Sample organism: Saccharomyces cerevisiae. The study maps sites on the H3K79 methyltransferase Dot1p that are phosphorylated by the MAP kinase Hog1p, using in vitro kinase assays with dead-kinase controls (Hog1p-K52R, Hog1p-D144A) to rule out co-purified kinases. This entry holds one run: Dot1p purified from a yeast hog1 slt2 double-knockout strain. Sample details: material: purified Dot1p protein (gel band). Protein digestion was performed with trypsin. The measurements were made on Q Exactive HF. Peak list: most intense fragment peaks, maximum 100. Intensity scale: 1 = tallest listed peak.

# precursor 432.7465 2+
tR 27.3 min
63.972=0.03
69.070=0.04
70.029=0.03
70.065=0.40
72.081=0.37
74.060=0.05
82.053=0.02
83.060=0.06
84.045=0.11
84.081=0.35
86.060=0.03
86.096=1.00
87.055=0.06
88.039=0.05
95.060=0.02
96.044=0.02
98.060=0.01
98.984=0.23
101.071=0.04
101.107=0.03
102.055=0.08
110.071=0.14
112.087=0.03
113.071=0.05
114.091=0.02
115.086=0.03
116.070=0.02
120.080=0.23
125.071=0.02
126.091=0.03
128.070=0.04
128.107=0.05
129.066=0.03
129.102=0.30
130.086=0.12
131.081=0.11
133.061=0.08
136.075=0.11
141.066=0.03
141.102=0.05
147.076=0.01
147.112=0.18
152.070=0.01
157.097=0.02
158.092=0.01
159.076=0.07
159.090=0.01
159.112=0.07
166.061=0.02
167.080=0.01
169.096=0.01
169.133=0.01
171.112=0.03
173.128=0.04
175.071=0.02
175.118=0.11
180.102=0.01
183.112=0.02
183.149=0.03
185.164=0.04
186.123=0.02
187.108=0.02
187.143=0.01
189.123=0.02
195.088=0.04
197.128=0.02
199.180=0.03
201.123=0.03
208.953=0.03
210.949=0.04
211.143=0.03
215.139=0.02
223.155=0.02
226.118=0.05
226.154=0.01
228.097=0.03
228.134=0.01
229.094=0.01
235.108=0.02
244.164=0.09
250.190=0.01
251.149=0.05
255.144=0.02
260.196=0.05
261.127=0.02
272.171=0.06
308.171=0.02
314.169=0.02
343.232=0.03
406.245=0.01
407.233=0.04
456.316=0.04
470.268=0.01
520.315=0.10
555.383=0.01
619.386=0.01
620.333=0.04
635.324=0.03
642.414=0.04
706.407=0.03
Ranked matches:
#1 ASSVIM(ox)LK (confidence 99%)
Bonds covered: 6 of 7 | Organism: Saccharomyces cerevisiae | Observed mass: 863.478 Da
Peak assignments: Imm-V (72.08), Imm-K-NH3 (84.08), Imm-L/I (86.10), Imm-K (101.11), y1-H2O (129.10), y1-NH3 (130.09), a2 (131.08), b2-H2O (141.07), y1 (147.11), b2 (159.08), b3-H2O (228.10), y2 (260.20), y3-CH4SO (343.23), y3 (407.23), y4-CH4SO (456.32), y4 (520.32), y5-CH4SO (555.38), y5 (619.39), y6-CH4SO (642.41)